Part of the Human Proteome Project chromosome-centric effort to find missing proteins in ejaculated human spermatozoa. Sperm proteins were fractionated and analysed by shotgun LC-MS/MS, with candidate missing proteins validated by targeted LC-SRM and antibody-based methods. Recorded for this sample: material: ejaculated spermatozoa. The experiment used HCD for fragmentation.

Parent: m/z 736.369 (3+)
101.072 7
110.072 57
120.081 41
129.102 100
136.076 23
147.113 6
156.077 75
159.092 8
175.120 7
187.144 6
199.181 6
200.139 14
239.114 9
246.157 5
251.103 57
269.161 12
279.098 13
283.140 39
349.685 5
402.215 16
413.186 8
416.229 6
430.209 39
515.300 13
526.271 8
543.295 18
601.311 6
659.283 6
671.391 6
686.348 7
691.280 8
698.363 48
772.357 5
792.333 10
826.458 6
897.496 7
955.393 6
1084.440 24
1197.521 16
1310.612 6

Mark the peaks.
y1 156.077; y2 269.161; y3 416.229; y5 601.311; y6 698.363; y6^2 349.685; y7 826.458; y8 897.496; b2 279.098; b6 691.280; b7 792.333; b8 955.393; b9 1084.440; b10 1197.521; b11 1310.612; a2 251.103; int AK 200.139; int HT 239.114; int PGQ 283.140; int PGQF 430.209; int PGQFI 543.295; imm. Q 101.072; imm. H 110.072; imm. F 120.081; imm. Y 136.076

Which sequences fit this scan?
DYFGAHTYELLAKPGQFIH - 99%

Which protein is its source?
6-phosphogluconate dehydrogenase, decarboxylating (PGD, P52209), residues 448 to 466.

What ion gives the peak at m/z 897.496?
m/z 897.496 is due to y8, that is, the last 8 residues (AKPGQFIH), charge 1+.